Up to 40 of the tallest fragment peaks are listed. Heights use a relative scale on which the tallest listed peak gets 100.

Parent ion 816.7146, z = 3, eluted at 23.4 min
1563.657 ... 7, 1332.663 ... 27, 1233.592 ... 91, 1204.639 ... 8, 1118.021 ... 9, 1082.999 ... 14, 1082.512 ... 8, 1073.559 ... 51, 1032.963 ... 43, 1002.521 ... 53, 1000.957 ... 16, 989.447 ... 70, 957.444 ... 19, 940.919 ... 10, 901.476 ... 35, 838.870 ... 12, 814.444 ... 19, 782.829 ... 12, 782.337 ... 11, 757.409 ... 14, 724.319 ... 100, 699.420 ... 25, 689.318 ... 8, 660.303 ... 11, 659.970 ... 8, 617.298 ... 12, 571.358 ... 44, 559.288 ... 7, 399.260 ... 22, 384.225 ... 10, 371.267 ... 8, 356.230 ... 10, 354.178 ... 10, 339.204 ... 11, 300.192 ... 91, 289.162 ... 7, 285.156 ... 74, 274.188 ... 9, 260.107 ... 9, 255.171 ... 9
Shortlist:
1. VNAVSPGFIGTDM[+15.9949]THQINDEMR: 70%
2. VNAVSPGFIGTDMTHQINDEM[+15.9949]R: 20%
The peaks do not settle the modification site.
Protein: 3-oxoacyl-[acyl-carrier-protein] reductase (fabG, Q1D341)
Protein positions: 182-203
Taxon: Myxococcus xanthus
Precursor neutral mass: 2447.122 Da
Marked peaks for the first candidate:
1563.657 ... 7 <y13>, 1332.663 ... 27 <?>, 1233.592 ... 91 <?>, 1204.639 ... 8 <?>, 1118.021 ... 9 <y20^2>, 1082.999 ... 14 <?>, 1082.512 ... 8 <?>, 1073.559 ... 51 <?>, 1032.963 ... 43 <y18^2>, 1002.521 ... 53 <?>, 1000.957 ... 16 <y18-CH4SO^2>, 989.447 ... 70 <y17^2>, 957.444 ... 19 <y17-CH4SO^2>, 940.919 ... 10 <y16^2>, 901.476 ... 35 <?>, 838.870 ... 12 <y14^2>, 814.444 ... 19 <?>, 782.829 ... 12 <?>, 782.337 ... 11 <y13^2>, 757.409 ... 14 <?>, 724.319 ... 100 <?>, 699.420 ... 25 <?>, 689.318 ... 8 <?>, 660.303 ... 11 <?>, 659.970 ... 8 <?>, 617.298 ... 12 <?>, 571.358 ... 44 <?>, 559.288 ... 7 <?>, 399.260 ... 22 <?>, 384.225 ... 10 <b4>, 371.267 ... 8 <?>, 356.230 ... 10 <a4>, 354.178 ... 10 <?>, 339.204 ... 11 <?>, 300.192 ... 91 <?>, 289.162 ... 7 <?>, 285.156 ... 74 <b3>, 274.188 ... 9 <?>, 260.107 ... 9 <?>, 255.171 ... 9 <?>
Likely interfering peptide: SVLVC[+57.0215]ATSDQPSLVR, 2+, precursor 816.42. Ions: y2 274.188, b3 300.192, b4 399.260, y5 571.358, y6 699.420, y7 814.444, y8 901.476, y9 1002.521, y10 1073.559, y11 1233.592, y12 1332.663

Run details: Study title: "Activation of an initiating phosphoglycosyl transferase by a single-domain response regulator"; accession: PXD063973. The sample is from Myxococcus xanthus DK 1622. Recorded for this sample: strain: DK1622 background; material: cells. Digestion protease: trypsin. Run on Orbitrap Exploris 480, fragmented with HCD.